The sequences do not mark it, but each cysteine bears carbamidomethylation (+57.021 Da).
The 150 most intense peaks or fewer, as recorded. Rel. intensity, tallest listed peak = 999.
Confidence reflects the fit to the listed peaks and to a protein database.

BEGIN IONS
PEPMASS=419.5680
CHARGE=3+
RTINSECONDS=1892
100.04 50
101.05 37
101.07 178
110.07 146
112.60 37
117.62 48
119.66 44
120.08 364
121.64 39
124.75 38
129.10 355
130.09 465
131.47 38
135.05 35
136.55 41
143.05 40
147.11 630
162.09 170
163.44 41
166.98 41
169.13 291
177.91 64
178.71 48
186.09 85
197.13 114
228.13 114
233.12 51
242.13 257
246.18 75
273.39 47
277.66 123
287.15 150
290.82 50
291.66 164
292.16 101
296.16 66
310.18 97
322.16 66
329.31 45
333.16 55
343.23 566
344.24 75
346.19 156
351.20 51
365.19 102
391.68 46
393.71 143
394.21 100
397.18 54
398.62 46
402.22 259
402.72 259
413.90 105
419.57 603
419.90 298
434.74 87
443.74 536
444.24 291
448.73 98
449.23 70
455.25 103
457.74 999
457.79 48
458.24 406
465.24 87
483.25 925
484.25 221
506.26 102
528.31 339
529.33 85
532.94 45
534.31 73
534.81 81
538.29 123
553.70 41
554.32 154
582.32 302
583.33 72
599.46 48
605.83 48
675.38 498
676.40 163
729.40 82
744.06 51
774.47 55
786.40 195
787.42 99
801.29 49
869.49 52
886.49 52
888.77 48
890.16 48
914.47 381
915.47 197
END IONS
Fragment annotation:
* 101.07 = imm. Q
* 110.07 = imm. H
* 120.08 = imm. F
* 129.10 = y1-H2O
* 130.09 = y1-NH3
* 147.11 = y1
* 162.09 = a1
* 169.13 = PV-CO internal
* 186.09 = GQ internal
* 197.13 = PV internal
* 233.12 = b3-H2O++
* 242.13 = b3++
* 246.18 = y2
* 291.66 = b4++
* 292.16 = b4++ 13C
* 333.16 = FGQ internal
* 343.23 = y3
* 344.24 = y3 13C
* 346.19 = b2
* 365.19 = b5++
* 393.71 = b6++
* 413.90 = precursor-NH3+++
* 419.57 = precursor+++
* 419.90 = precursor+++ 13C
* 448.73 = b7-H2O++
* 449.23 = b7-H2O++ 13C
* 455.25 = a3
* 457.74 = b7++
* 458.24 = b7++ 13C
* 465.24 = b3-H2O
* 483.25 = b3
* 484.25 = b3 13C
* 506.26 = b8++
* 528.31 = y5
* 534.31 = y9++
* 534.81 = y9++ 13C
* 554.32 = a4
* 582.32 = b4
* 675.38 = y6
* 786.40 = b6
* 914.47 = b7
* 915.47 = b7 13C
Best hit: [Acetyl]-FRHVFGQPVK
ID confidence: 99%
Mods: acetylation on the N-terminus; Formula: C60H89N17O13; Share of listed intensity explained: 71%; Protein: Coronin-1B (CORO1B, Q9BR76); Residues: 12-21; Protein's organism: Homo sapiens; Measured neutral mass: 1255.682 Da; Order taken from the database: none

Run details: Species of origin: Homo sapiens. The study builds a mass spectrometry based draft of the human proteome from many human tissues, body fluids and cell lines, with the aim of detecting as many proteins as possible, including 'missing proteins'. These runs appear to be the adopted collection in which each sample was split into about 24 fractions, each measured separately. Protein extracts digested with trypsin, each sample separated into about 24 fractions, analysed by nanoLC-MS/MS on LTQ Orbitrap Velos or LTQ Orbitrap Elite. The digest was prepared with trypsin. The peptide ions were fragmented by HCD.